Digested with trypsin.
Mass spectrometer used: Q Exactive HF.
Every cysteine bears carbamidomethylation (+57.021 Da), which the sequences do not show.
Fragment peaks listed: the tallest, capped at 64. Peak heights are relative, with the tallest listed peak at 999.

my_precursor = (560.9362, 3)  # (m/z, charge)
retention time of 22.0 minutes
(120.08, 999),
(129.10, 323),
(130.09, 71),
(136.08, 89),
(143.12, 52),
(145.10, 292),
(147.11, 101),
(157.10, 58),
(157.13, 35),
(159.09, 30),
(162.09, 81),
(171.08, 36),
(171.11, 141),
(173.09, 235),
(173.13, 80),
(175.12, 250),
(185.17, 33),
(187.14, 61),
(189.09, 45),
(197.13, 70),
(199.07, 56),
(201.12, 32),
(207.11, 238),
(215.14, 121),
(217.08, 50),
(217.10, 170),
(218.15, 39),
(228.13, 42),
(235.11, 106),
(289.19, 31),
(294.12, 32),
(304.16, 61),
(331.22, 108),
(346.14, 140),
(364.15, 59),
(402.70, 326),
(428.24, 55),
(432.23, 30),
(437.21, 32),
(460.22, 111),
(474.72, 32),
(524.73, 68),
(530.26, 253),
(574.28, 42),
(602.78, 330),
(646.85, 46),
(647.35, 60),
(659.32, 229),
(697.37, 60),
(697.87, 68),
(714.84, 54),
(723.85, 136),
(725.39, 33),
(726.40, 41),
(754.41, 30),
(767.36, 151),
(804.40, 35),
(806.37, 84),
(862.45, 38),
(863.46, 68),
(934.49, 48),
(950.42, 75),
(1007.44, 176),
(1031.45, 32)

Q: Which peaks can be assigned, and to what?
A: y1 +R (175.12); y2 +R (331.22); y6 (804.40); y6^2 (402.70); y7^2 +N(deam) (460.22); y8^2 +E (524.73); y10^2 +GV (602.78); y11^2 +I (659.32); y12^2 +E (723.85); y13^2 +S (767.36); b2 +FS (235.11); b3 +E (364.15); y3-NH3 (428.24); y12-H2O^2 (714.84); b2-H2O (217.10); b3-H2O (346.14); a2 (207.11); GV-CO internal (129.10); IG-CO internal (143.12); GV internal (157.10); IG internal (171.11); Imm-F (120.08)

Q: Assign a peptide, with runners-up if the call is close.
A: FSEIGVEN(deam)TEENRR (98%)